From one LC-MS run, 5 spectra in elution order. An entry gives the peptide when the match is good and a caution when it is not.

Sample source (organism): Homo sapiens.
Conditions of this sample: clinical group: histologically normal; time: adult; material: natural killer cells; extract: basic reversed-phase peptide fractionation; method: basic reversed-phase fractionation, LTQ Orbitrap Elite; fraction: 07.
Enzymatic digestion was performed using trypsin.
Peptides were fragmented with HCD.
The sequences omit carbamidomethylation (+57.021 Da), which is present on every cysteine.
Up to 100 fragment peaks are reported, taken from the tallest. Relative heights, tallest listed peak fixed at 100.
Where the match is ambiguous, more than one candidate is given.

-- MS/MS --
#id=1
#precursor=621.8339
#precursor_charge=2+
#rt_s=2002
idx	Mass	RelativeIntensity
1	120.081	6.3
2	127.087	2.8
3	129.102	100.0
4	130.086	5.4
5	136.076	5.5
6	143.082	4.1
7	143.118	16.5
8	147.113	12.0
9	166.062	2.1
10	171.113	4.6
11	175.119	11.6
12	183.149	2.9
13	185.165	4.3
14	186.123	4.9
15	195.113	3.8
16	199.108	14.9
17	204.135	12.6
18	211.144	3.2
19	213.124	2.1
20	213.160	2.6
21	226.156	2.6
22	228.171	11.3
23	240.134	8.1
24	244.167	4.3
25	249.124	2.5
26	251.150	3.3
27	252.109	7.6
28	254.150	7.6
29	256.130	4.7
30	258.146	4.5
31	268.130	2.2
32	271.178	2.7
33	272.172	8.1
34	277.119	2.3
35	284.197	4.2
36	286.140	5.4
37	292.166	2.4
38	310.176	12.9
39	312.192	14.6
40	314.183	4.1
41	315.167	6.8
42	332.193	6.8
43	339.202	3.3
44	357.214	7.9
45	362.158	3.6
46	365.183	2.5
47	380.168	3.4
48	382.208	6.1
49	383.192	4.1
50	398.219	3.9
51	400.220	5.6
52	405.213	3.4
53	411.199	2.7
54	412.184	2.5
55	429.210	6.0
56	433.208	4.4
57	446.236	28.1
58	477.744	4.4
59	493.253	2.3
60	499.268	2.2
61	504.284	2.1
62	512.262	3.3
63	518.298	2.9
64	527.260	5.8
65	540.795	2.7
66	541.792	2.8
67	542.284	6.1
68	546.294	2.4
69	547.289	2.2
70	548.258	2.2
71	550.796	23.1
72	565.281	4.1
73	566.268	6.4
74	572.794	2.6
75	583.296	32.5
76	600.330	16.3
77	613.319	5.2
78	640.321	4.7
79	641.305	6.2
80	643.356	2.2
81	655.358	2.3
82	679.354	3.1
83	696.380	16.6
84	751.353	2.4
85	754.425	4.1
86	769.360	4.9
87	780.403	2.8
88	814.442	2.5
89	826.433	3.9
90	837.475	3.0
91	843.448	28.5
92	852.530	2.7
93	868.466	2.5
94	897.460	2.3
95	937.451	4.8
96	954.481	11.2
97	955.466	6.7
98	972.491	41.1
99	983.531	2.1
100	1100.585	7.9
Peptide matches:
- [Carbamyl]-VKEFLHNQGK [99%]
Cleavages seen: 9 of 9
Source protein: Aminopeptidase B (RNPEP, Q9H4A4)
Neutral mass: 1241.653 Da
Fragment ions: 129.102: y1-H2O, 972.491: y8, 583.296: y5, 843.448: y7, 446.236: y4, 550.796: y9++, 696.380: y6, 204.135: y2, 147.113: y1, 954.481: y8-H2O, 240.134: KE-H2O internal, 1100.585: y9, 252.109: HN internal, 254.150: b2-NH3, 315.167: y3-NH3, 332.193: y3, 955.466: y8-NH3, 566.268: y5-NH3, 120.081: immonium F, 382.208: b3-H2O, 542.284: y9-NH3++, 429.210: y4-NH3, 527.260: EFLH internal, 400.220: b3, 130.086: y1-NH3, 613.319: precursor-NH3++, 186.123: y2-H2O, 258.146: KE internal, 477.744: y8-H2O++, 143.082: b1, 383.192: b3-NH3, 314.183: y3-H2O, 398.219: FLH internal, 405.213: KEF internal, 380.168: HNQ internal, 251.150: LH internal, 512.262: FLHN internal, 679.354: y6-NH3, 518.298: KEFL internal, 780.403: b6-NH3, 541.792: y9-H2O++, 271.178: b2, 249.124: EF-CO internal, 493.253: LHNQ internal, 277.119: EF internal, 547.289: b4

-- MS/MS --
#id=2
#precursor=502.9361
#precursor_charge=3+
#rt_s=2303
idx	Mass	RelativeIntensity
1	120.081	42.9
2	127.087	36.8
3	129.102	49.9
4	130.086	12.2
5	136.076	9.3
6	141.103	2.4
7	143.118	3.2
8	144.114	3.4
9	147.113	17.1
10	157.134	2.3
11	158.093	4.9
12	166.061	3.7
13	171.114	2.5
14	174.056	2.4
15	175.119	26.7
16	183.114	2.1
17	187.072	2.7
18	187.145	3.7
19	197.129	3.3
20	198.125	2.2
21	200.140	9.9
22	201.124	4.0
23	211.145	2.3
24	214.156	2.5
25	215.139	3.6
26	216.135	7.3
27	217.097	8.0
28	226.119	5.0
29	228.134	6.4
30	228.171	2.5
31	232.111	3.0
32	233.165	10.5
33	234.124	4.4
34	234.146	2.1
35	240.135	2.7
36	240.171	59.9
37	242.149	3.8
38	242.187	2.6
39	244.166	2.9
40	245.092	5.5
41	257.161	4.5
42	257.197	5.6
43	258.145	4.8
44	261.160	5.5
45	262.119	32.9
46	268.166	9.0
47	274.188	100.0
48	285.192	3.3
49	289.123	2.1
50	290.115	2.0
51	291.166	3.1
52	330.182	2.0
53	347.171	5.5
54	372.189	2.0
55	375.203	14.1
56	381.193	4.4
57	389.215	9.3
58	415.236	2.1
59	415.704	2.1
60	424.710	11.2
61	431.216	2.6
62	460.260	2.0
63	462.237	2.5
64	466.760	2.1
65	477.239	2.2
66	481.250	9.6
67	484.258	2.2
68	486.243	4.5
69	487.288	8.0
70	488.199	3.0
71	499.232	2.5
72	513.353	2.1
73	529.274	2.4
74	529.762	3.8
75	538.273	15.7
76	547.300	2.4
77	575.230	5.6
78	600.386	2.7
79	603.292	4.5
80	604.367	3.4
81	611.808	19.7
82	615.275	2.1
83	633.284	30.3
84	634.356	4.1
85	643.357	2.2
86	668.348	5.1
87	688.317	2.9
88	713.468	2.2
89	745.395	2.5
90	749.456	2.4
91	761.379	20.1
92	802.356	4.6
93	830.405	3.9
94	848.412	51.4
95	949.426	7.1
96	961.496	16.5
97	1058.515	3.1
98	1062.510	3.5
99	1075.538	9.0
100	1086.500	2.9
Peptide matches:
- [Carbamyl]-KLFNLSKEDDVR [95%]
Cleavages seen: 10 of 11
Source protein: Small ribosomal subunit protein eS6 (RPS6, P62753)
Neutral mass: 1505.786 Da
Fragment ions: 274.188: y2, 848.412: y7, 120.081: immonium F, 262.119: FN internal, 633.284: y5, 175.119: y1, 761.379: y6, 611.808: y10++, 961.496: y8, 538.273: y9++, 375.203: LFN internal, 424.710: y7++, 233.165: LF-CO internal, 200.140: NL-CO internal, 481.250: y8++, 389.215: y3, 1075.538: y9, 268.166: b2-NH3, 216.135: SK internal, 228.134: NL internal, 257.197: a2, 261.160: LF internal, 668.348: y11++, 158.093: y1-NH3, 258.145: KE internal, 257.161: y2-NH3, 603.292: y10-NH3++, 381.193: y6++, 234.124: FN-CO internal, 201.124: LS internal, 830.405: y7-H2O, 529.762: y9-NH3++, 144.114: a1, 285.192: b2, 1058.515: y9-NH3, 488.199: KEDD internal, 240.135: KE-H2O internal, 462.237: FNLS internal, 529.274: b4-NH3, 198.125: SK-H2O internal, 615.275: y5-H2O, 183.114: LS-H2O internal, 415.704: y7-H2O++, 415.236: b3-NH3, 372.189: y3-NH3

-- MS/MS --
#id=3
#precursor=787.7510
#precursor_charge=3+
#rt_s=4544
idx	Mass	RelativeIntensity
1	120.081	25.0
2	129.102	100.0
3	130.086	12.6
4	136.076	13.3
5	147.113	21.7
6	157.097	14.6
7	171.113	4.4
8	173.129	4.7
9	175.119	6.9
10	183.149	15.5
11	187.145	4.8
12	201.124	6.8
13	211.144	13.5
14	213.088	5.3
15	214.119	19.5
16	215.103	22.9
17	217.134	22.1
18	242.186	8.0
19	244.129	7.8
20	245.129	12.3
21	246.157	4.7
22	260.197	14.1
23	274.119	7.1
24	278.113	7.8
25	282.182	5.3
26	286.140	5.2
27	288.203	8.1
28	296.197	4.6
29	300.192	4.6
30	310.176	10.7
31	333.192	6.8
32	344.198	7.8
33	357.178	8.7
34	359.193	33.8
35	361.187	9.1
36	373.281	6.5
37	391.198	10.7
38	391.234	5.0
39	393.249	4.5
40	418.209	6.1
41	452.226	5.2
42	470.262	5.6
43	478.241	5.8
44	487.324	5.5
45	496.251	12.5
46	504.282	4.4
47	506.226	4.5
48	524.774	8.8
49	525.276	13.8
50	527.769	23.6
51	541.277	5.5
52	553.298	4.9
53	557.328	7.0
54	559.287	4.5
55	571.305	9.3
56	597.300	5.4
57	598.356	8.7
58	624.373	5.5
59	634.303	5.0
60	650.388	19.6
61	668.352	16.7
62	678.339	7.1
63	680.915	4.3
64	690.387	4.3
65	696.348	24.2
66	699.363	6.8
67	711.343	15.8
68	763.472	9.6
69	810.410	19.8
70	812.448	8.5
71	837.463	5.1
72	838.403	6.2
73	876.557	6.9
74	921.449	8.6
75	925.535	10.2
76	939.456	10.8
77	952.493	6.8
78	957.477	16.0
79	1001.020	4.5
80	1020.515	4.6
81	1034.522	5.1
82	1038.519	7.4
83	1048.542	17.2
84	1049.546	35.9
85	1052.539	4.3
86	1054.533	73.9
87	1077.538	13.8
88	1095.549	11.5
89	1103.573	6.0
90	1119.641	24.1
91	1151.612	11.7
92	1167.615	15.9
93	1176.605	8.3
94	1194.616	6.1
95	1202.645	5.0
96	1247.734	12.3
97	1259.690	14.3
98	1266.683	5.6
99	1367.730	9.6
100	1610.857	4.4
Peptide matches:
- [Carbamyl]-IGFGSFVDKTVLPFVNTHPDK [90%]
Cleavages seen: 16 of 20
Source protein: Integrin beta-2 (ITGB2, P05107)
Neutral mass: 2360.231 Da
Fragment ions: 129.102: a1, 1054.533: y9, 359.193: y3, 120.081: immonium F, 696.348: PFVNTH internal, 527.769: y9++, 215.103: VD internal, 217.134: PF-CO internal, 147.113: y1, 810.410: y7, 214.119: b2, 957.477: y8, 1167.615: y10, 711.343: y6, 183.149: LP-CO internal, 157.097: b1, 1077.538: b10-H2O, 211.144: LP internal, 130.086: y1-NH3, 496.251: y4, 245.129: PF internal, 1095.549: b10, 391.198: GSFV internal, 1367.730: y12, 361.187: b3, 1176.605: b11-H2O, 244.129: y2-H2O, 344.198: PFV internal, 201.124: TV internal, 333.192: a3, 418.209: b4, 1194.616: b11, 478.241: y4-H2O, 1266.683: y11, 597.300: y5, 213.088: PD internal, 452.226: VNTH internal, 634.303: b6-H2O, 173.129: TV-CO internal, 559.287: PFVNT internal, 1001.020: y18++, 1610.857: y14

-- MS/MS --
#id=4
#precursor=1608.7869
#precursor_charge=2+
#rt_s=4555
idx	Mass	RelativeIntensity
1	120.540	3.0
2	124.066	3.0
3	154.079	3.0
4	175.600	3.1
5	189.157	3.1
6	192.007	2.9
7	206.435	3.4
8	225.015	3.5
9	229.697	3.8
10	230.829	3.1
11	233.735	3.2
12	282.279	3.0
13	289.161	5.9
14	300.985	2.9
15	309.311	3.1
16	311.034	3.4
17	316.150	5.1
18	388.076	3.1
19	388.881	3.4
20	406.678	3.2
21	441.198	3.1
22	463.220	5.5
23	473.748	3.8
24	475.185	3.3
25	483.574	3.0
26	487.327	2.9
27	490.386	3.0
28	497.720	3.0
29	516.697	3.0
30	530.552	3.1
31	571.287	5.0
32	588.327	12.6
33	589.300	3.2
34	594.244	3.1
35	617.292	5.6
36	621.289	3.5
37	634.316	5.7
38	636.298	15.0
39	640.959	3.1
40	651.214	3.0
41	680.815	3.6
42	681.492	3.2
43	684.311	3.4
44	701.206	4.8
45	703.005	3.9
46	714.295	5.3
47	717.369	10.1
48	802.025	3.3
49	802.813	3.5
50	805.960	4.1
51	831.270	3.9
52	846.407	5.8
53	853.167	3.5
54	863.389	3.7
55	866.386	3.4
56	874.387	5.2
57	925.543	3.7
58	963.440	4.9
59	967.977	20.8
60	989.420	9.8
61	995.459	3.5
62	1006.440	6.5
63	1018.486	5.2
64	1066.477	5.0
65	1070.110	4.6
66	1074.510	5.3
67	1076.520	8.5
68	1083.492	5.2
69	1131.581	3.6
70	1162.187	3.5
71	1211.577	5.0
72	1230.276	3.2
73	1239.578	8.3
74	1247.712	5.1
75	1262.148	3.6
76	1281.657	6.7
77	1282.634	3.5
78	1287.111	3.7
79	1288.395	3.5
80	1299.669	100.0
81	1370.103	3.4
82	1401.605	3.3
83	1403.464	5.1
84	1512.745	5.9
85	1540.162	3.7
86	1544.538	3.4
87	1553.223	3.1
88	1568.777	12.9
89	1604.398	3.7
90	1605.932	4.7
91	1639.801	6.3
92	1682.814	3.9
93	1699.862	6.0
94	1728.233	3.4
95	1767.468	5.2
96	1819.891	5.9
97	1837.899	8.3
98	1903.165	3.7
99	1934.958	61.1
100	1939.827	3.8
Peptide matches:
- [Carbamyl]-KSDLFQEDLYPPTAGPDPALTAEEWLGGR [80%]
- K[Carbamyl]SDLFQEDLYPPTAGPDPALTAEEWLGGR [10%]
Source protein: Coronin-1A (CORO1A, P31146)
Neutral mass: 3215.559 Da
Fragment ions (top candidate): 1299.669: y12, 1934.958: y19, 967.977: y19++, 1568.777: y15, 588.327: y5, 717.369: y6, 989.420: b8-NH3, 1837.899: y18, 1281.657: y12-H2O, 1006.440: b8, 1639.801: y16, 289.161: y3, 1512.745: b28-H2O++, 1819.891: y18-H2O, 846.407: y7, 634.316: b5, 617.292: b5-NH3, 463.220: SDLF internal, 1018.486: y9, 874.387: b7-NH3, 316.150: SDL internal, 1131.581: y10, 1282.634: y12-NH3

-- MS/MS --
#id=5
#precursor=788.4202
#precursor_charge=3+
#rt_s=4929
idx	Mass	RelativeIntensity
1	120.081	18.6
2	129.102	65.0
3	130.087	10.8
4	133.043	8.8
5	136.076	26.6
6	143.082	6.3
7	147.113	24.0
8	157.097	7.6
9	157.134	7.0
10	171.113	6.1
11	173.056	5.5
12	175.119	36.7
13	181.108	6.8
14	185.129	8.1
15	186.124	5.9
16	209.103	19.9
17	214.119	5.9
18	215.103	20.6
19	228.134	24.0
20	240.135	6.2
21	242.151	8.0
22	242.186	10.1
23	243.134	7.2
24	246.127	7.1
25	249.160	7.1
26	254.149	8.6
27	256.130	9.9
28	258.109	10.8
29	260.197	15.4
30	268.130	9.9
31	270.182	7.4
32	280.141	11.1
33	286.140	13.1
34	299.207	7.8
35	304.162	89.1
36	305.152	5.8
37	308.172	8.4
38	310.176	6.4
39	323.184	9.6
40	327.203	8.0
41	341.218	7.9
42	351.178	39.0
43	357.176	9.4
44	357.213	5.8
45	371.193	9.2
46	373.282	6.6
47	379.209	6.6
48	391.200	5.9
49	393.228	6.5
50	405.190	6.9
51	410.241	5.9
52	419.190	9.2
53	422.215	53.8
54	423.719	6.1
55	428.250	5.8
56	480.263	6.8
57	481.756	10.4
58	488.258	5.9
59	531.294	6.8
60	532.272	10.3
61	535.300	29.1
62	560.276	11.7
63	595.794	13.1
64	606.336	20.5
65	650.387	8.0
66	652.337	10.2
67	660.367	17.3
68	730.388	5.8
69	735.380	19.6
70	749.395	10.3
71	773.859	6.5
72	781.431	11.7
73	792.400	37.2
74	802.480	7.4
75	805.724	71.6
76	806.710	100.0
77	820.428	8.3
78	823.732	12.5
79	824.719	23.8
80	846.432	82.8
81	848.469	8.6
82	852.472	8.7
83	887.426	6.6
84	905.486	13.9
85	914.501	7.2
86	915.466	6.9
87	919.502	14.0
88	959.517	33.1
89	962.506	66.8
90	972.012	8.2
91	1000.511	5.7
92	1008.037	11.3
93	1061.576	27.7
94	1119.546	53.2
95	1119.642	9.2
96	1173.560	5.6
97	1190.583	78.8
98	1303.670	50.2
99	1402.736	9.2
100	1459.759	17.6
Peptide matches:
- [Acetyl]-VAHALAEGLGVIACIGEKLDER [99%]
Cleavages seen: 14 of 21
Source protein: Triosephosphate isomerase (TPI1, P60174)
Neutral mass: 2362.239 Da
Fragment ions: 304.162: y2, 846.432: y7, 1190.583: y10, 1119.546: y9, 1303.670: y11, 175.119: y1, 959.517: y8, 228.134: GLG internal, 1459.759: y13, 660.367: y5, 595.794: y10++, 560.276: y9++, 280.141: AHA internal, 258.109: AEG internal, 532.272: y4, 652.337: y11++, 357.176: EGLG internal, 371.193: LAEG internal, 1402.736: y12, 419.190: y3, 133.043: immonium C(cam), 972.012: y18++, 185.129: a2, 327.203: GLGV internal, 341.218: GVIA internal, 270.182: LGV internal, 915.466: y17++, 480.263: y8++, 393.228: AHAL internal, 423.719: y7++, 357.213: KLD internal, 428.250: IGEK internal, 730.388: y13++, 1173.560: y10-NH3